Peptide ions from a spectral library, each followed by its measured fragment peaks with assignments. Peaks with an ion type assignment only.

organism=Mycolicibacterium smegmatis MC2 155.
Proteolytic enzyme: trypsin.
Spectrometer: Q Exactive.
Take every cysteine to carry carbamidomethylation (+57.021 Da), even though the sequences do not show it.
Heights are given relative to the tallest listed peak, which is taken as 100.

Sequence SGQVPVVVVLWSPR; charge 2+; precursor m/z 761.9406
```text
(117.0656,8) a_2+
(145.0603,25) b_2+
(158.0921,6) y_1-NH3+
(159.0915,13) imm(W)
(175.1188,27) y_1+
(245.1264,8) a_3+
(255.1437,9) y_2-NH3+
(272.1722,8) y_2+
(273.1187,67) b_3+
(296.1963,20) internal-VPV
(344.1927,7) a_4+
(359.2054,8) y_3+
(372.1877,8) b_4+
(395.2649,15) internal-VPVV
(494.3326,10) internal-PVVVV
(545.2830,8) y_4+
(658.3707,11) y_5+
(757.4372,14) y_6+
(856.5032,20) y_7+
(955.5699,17) y_8+
(1151.6927,100) y_10+
```
Confidence: near certain

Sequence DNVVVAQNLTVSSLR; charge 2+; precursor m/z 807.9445
```text
(171.1488,4) internal-VV-CO
(175.1187,12) y_1+
(186.1229,2) internal-NV-CO
(199.1441,6) internal-VV
(200.1025,3) internal-AQ
(202.0820,8) a_2+
(212.0659,7) b_2-H2O+
(213.0502,8) b_2-NH3+
(214.1176,2) internal-NV
(228.1333,2) internal-NL
(230.0767,100) b_2+
(271.1760,2) y_2-NH3+
(288.2022,3) y_2+
(301.1495,12) a_3+
(311.1356,2) b_3-H2O+
(312.1185,2) b_3-NH3+
(313.1858,2) internal-NVV
(314.1448,3) internal-AQN
(329.1448,67) b_3+
(375.2363,4) y_3+
(400.2198,3) a_4+
(411.1870,3) b_4-NH3+
(427.2297,2) internal-AQNL
(428.2137,20) b_4+
(445.2431,2) y_4-NH3+
(462.2658,13) y_4+
(527.2806,4) b_5+
(561.3363,7) y_5+
(598.3219,2) b_6+
(662.3817,14) y_6+
(775.4674,10) y_7+
(872.4861,2) y_8-NH3+
(889.5095,17) y_8+
(1000.5468,6) y_9-NH3+
(1017.5668,22) y_9+
(1070.6003,2) y_10-H2O+
(1071.5801,5) y_10-NH3+
(1088.6040,59) y_10+
(1170.6409,4) y_11-NH3+
(1187.6720,59) y_11+
(1269.7195,2) y_12-NH3+
(1286.7400,21) y_12+
```
Confidence: near certain

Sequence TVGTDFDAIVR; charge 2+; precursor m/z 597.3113
```text
(86.0969,28) imm(L/I)
(120.0808,16) imm(F)
(131.0813,2) internal-GT-CO
(141.0656,3) internal-GT-H2O
(158.0921,4) y_1-NH3+
(159.0756,3) internal-GT
(173.1281,100) a_2+
(175.1187,20) y_1+
(201.1232,15) b_2+
(235.1075,2) internal-DF-CO
(256.0920,3) internal-GTD-H2O
(257.1601,4) y_2-NH3+
(258.1433,3) b_3+
(263.1017,2) internal-DF
(274.1035,2) internal-GTD
(274.1862,3) y_2+
(334.1381,2) internal-FDA
(378.1278,2) internal-DFD
(449.1673,2) internal-DFDA
(458.3079,18) y_4+
(488.2462,2) y_9-H2O++
(573.3365,6) y_5+
(720.4031,13) y_6+
(835.4316,8) y_7+
(936.4803,3) y_8+
(975.4897,4) y_9-H2O+
(976.4811,2) y_9-NH3+
(993.4969,36) y_9+
```
Confidence: near certain

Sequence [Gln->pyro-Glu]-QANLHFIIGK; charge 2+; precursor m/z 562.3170
```text
(84.0449,12) a_1+
(84.0814,72) imm(K-NH3)
(86.0970,100) imm(L/I)
(87.0557,10) imm(N)
(101.0713,5) imm(Q)
(110.0715,67) imm(H)
(120.0810,17) imm(F)
(129.1021,67) y_1-H2O+
(130.0860,29) y_1-NH3+
(147.1124,29) y_1+
(155.0812,9) a_2+
(183.0761,9) b_2+
(186.1232,21) y_2-H2O+
(187.1076,9) y_2-NH3+
(204.1338,56) y_2+
(257.1390,5) internal-HF-CO
(285.1329,11) internal-HF
(297.1187,29) b_3+
(317.2184,15) y_3+
(398.2170,10) internal-LHF
(430.3017,6) y_4+
(519.2657,23) a_5+
(547.2605,43) b_5+
(577.3676,8) y_5+
(666.3329,7) a_6+
(694.3282,39) b_6+
(714.4229,7) y_6+
(807.4136,17) b_7+
```
Confidence: near certain